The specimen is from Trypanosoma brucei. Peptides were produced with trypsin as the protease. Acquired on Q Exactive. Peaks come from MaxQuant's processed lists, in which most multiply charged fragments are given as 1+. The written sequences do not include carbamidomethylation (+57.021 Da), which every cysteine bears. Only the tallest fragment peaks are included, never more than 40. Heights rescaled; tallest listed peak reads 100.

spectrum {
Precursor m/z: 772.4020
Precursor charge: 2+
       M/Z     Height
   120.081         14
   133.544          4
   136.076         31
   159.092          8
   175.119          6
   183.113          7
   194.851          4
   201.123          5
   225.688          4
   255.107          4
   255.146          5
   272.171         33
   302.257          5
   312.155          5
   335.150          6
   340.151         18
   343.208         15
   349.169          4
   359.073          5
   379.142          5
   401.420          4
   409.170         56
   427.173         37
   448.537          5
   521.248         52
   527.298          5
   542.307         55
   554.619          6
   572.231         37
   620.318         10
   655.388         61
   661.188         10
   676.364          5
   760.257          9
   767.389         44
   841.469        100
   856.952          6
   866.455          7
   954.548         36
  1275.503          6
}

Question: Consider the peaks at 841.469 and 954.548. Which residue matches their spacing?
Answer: The observed gap, 113.079, agrees with the residue mass of leucine or isoleucine (L/I), 113.084.

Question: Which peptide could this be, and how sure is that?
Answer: (-17.03)-QDISYLWIAQAPR
Confidence: high, 99%

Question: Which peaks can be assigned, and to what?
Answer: 136.076 Y immonium; 159.092 W immonium; 175.119 y1; 183.113 int. IS-H2O; 201.123 int. IS; 255.146 y2-NH3; 272.171 y2; 312.155 a3; 340.151 b3; 343.208 y3; 409.170 b4-H2O; 542.307 y5; 572.231 b5-H2O; 655.388 y6; 841.469 y7; 954.548 y8

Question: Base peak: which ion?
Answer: m/z 841.469 is assigned as y7, that is, the last 7 residues (WIAQAPR), charge 1+.

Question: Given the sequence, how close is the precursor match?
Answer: The theoretical m/z is 772.3988, which gives an error of +4.1 ppm.

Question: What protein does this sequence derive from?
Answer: Ribosome biogenesis protein, putative (Tb10.61.1990, Q388D6), residues 121 to 133.

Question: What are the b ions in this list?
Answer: b3.